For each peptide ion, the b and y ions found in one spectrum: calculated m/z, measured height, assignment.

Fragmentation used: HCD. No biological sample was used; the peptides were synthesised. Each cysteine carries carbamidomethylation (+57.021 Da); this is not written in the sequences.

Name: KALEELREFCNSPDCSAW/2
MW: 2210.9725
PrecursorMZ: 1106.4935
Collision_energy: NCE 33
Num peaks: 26
200.139 26 b2
205.097 94 y1
276.134 52 y2
313.223 33 b3
363.166 6 y3
442.266 19 b4
523.197 21 y4
571.309 23 b5
638.224 5 y5
638.821 7 b10²⁺
684.393 15 b6
695.843 23 b11²⁺
735.277 100 y6
739.359 52 b12²⁺
787.885 9 b13²⁺
822.309 21 y7
840.494 31 b7
845.399 67 b14²⁺
925.414 24 b15²⁺
968.930 15 b16²⁺
969.536 18 b8
1004.449 23 b17²⁺
1116.605 31 b9
1276.635 8 b10
1390.678 21 b11
1477.710 18 b12

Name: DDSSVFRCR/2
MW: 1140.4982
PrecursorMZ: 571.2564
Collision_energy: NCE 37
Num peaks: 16
175.119 10 y1
231.061 23 b2
318.093 5 b3
319.663 3 y4²⁺
335.150 9 y2
369.197 3 y5²⁺
405.125 3 b4
412.713 5 y6²⁺
456.229 100 y7²⁺
491.251 1 y3
504.194 1 b5
513.743 36 y8²⁺
638.319 3 y4
824.420 1 y6
911.452 1 y7
967.394 1 b8

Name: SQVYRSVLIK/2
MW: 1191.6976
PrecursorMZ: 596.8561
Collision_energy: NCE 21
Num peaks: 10
147.113 61 y1
216.098 27 b2
260.197 40 y2
373.281 8 y3
467.261 23 b8²⁺
523.803 28 b9²⁺
878.546 9 y7
933.515 96 b8
977.614 9 y8
1046.599 100 b9

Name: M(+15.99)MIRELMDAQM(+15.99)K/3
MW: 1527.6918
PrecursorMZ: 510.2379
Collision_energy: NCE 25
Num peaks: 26
147.113 30 y1
247.126 4 y4²⁺
274.638 4 b4²⁺
279.083 13 b2
294.148 11 y2
304.639 8 y5²⁺
339.159 37 b5²⁺
370.159 18 y6²⁺
392.167 6 b3
395.701 37 b6²⁺
422.207 8 y3
461.221 4 b7²⁺
491.223 4 y8²⁺
493.244 30 y4
518.735 17 b8²⁺
554.253 3 b9²⁺
569.273 34 y9²⁺
608.271 100 y5
625.815 82 y10²⁺
677.311 35 b5
691.335 64 y11²⁺
739.311 57 y6
790.395 53 b6
852.395 3 y7
921.435 6 b7
1036.462 3 b8

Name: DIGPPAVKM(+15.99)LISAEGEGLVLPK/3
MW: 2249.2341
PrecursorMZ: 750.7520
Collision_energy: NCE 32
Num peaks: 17
147.113 33 y1
229.118 37 b2
244.166 100 y2
286.140 22 b3
357.250 38 y3
463.244 17 b9²⁺
551.282 12 b6
626.424 21 y6
650.351 21 b7
812.488 62 y8
841.427 34 b17²⁺
897.969 13 b18²⁺
941.530 35 y9
1011.569 18 y20²⁺
1012.567 25 y10
1038.565 33 b10
1099.599 78 y11

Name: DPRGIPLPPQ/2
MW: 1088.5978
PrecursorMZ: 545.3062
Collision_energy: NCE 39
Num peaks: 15
147.076 17 y1
213.087 1 b2
244.129 70 y2
270.150 1 b5²⁺
318.677 14 b6²⁺
341.182 100 y3
369.188 2 b3
375.219 3 b7²⁺
423.745 1 b8²⁺
426.210 1 b4
539.294 12 b5
636.346 5 b6
721.424 12 y7
749.430 27 b7
846.483 1 b8

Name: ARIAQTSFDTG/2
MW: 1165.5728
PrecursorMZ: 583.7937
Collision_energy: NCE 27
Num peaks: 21
177.087 87 y2
228.146 8 b2
270.666 2 b5²⁺
292.114 18 y3
321.190 3 b6²⁺
341.230 6 b3
364.706 6 b7²⁺
412.267 19 b4
438.240 2 b8²⁺
439.182 5 y4
495.754 18 b9²⁺
526.214 3 y5
540.325 53 b5
546.278 75 b10²⁺
627.262 4 y6
641.373 39 b6
728.405 66 b7
755.321 2 y7
875.473 70 b8
939.442 1 y9
990.500 100 b9

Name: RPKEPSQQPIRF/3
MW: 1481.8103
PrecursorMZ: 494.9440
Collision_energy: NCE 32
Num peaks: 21
166.086 5 y1
254.161 8 b2
256.153 3 b4²⁺
266.666 9 y4²⁺
304.679 6 b5²⁺
322.187 10 y2
348.195 8 b6²⁺
382.256 7 b3
412.225 11 b7²⁺
435.271 6 y3
476.254 9 b8²⁺
486.767 5 y8²⁺
511.299 23 b4
532.324 100 y4
660.383 29 y5
695.383 6 b6
788.441 12 y6
823.442 11 b7
875.473 7 y7
951.501 4 b8
972.526 5 y8

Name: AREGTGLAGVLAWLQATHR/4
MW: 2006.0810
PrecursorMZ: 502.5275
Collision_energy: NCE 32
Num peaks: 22
175.119 37 y1
312.178 11 y2
413.226 18 y3
456.246 28 y7²⁺
456.749 16 b10²⁺
484.263 37 y4
491.764 57 y8²⁺
548.307 61 y9²⁺
548.809 38 b12²⁺
572.279 100 b6
597.841 13 y10²⁺
612.321 54 y5
626.352 50 y11²⁺
661.870 50 y12²⁺
685.363 77 b7
725.405 54 y6
756.400 12 b8
813.421 25 b9
911.485 43 y7
912.490 33 b10
982.522 30 y8
1095.606 8 y9

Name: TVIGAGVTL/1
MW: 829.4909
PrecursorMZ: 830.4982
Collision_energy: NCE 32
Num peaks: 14
132.102 2 y1
201.123 100 b2
233.150 60 y2
314.207 21 b3
332.218 4 y3
371.229 47 b4
389.239 3 y4
442.266 18 b5
460.277 5 y5
499.287 68 b6
517.298 10 y6
598.356 13 b7
630.382 15 y7
699.404 3 b8

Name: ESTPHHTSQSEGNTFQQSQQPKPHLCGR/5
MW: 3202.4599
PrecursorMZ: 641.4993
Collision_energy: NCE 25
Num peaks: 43
217.082 6 b2
232.140 2 y2
253.131 2 y4²⁺
370.187 6 y6²⁺
392.171 6 y3
436.559 7 y11³⁺
439.194 3 b8²⁺
479.246 7 y12³⁺
482.761 23 y8²⁺
498.547 9 b14³⁺
503.223 5 b9²⁺
505.255 5 y4
521.932 11 y13³⁺
546.739 2 b10²⁺
546.790 3 y9²⁺
552.241 2 b5
570.955 11 y14³⁺
604.637 7 y15³⁺
610.819 19 y10²⁺
611.260 4 b11²⁺
639.771 9 b12²⁺
642.314 37 y5
642.651 3 y16³⁺
654.336 77 y11²⁺
661.659 7 y17³⁺
689.300 7 b6
696.792 29 b13²⁺
718.365 99 y12²⁺
733.684 5 y19³⁺
747.316 67 b14²⁺
747.325 67 b20³⁺
782.394 100 y13²⁺
790.348 5 b7
820.850 12 b15²⁺
855.928 19 y14²⁺
877.380 4 b8
884.880 6 b16²⁺
906.452 6 y15²⁺
948.909 2 b17²⁺
964.515 14 y8
991.984 4 y17²⁺
1005.438 3 b9
1092.573 2 y9

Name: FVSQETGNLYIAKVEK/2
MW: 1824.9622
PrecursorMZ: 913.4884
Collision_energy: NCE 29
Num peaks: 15
147.113 9 y1
247.144 28 b2
276.155 14 y2
375.224 35 y3
503.319 16 y4
574.356 41 y5
687.440 33 y6
790.420 100 y14²⁺
850.503 29 y7
963.587 12 y8
1077.630 13 y9
1134.652 49 y10
1235.699 60 y11
1364.742 34 y12
1579.833 31 y14

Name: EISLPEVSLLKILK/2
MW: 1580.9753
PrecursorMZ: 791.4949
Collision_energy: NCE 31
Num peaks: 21
147.113 5 y1
243.134 14 b2
260.197 4 y2
330.166 26 b3
373.281 3 y3
443.250 2 b4
501.376 5 y4
540.303 1 b5
570.374 44 y10²⁺
614.460 4 y5
626.916 8 y11²⁺
670.432 7 y12²⁺
726.974 1 y13²⁺
727.544 2 y6
814.576 11 y7
913.644 8 y8
1042.687 5 y9
1139.740 100 y10
1252.824 4 y11
1322.793 2 b12
1339.856 12 y12

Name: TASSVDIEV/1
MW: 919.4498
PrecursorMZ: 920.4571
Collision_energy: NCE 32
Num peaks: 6
173.092 60 b2
247.129 14 y2
260.124 41 b3
347.156 18 b4
446.225 27 b5
561.251 100 b6